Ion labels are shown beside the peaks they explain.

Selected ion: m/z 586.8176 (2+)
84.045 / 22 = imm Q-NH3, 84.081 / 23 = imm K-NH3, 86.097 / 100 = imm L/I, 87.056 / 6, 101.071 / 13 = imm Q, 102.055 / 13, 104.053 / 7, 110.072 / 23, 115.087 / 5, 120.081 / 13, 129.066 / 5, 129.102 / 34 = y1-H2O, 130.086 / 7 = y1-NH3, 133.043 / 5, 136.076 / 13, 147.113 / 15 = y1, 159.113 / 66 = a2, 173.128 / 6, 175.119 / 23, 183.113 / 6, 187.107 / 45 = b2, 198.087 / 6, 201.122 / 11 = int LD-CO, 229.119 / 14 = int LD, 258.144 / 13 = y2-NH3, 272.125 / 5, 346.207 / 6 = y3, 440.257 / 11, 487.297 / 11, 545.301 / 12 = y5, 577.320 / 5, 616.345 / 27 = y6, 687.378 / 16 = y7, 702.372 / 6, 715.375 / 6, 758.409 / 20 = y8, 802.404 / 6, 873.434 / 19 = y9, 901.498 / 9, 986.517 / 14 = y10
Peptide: SVLDAAAAQAQK
Estimated confidence: secure, 99%
Runners-up: none
Modified residues: none
Elemental formula: C49H85N15O18
Bond coverage: 8 of 11
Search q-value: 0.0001
Protein's organism: Toxoplasma gondii
Neutral mass: 1171.621 Da
Residues whose order the peaks leave open: S1-V2, A8-Q9, A10-Q11

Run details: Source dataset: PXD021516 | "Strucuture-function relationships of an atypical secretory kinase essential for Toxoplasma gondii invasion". Sample organism: Toxoplasma gondii GT1. Digestion: trypsin. MS instrument: Q Exactive Plus.